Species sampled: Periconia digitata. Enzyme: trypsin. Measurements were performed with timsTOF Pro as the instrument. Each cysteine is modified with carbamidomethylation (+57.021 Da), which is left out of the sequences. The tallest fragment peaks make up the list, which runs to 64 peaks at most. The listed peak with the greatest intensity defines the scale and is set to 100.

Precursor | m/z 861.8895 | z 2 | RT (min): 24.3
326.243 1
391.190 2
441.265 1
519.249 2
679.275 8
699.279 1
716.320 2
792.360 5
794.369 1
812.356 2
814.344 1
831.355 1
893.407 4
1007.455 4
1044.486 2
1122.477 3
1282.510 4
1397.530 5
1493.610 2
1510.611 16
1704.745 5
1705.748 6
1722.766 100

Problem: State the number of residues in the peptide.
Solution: Its length is 14 residues.

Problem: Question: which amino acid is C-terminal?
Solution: Arginine (R).

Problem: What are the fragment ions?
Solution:
1722.77	prec
1510.61	y12
679.28	y5
1397.53	y11
792.36	y6
893.41	y7
1007.46	y8
1282.51	y10
1122.48	y9
716.32	b6
391.19	y3
812.36	y13++
1044.49	b9
1493.61	y12-NH3
519.25	y4
699.28	y11++
441.27	b4
326.24	b3

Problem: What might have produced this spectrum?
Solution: VLLDCDNTLCQSER, probability 99%

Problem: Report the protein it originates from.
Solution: Uncharacterized protein (PDIGIT_LOCUS5630, A0A9W4UBG9), residues 7 to 20.